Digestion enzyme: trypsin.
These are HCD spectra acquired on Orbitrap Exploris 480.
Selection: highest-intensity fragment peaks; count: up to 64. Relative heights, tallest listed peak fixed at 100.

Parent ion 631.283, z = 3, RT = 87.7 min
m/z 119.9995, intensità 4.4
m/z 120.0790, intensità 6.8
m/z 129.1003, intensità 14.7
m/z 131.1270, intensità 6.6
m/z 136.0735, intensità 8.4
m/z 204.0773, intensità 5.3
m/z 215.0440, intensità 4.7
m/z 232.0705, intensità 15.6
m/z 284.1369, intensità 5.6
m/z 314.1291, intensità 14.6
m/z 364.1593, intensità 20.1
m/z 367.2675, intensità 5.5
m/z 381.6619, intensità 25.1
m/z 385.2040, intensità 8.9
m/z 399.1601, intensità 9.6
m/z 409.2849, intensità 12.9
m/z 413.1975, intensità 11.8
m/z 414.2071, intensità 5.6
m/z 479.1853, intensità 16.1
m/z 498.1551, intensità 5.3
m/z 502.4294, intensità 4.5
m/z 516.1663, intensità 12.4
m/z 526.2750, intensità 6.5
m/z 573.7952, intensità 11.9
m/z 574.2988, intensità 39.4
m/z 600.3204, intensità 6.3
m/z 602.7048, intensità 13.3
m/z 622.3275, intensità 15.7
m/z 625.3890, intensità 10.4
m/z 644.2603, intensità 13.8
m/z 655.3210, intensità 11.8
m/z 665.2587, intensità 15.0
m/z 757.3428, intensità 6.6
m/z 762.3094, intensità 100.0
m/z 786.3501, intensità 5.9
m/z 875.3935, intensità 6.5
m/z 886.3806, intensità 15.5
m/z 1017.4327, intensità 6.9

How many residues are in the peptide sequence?
Residue count: 16.

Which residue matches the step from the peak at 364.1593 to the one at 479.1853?
With a residue mass of 115.0269, aspartate (D) matches the gap of 115.0260.

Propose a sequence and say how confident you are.
AC(+57.02)PTDVLEMIPWDGC(+57.02)K
Confidence in the match: near certain

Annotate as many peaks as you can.
y1-H2O = 129.1003, a2 = 204.0773, b2 = 232.0705, int PW = 284.1369, int PTD = 314.1291, y3 = 364.1593, y6^2 = 381.6619, int PWD = 399.1601, int PTDV = 413.1975, y4 = 479.1853, int PTDVL = 526.2750, b6 = 644.2603, int PTDVLE = 655.3210, y5 = 665.2587, b7 = 757.3428, y6 = 762.3094, y7 = 875.3935, b8 = 886.3806, b9 = 1017.4327

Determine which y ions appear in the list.
y3, y4, y5, y6 and y7.

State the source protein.
Photosystem I iron-sulfur center (psaC, P62090), residues 20 to 35.

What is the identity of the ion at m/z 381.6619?
The identity of the m/z 381.6619 peak is y6^2: the last 6 residues (PWDGCK), charge 2+.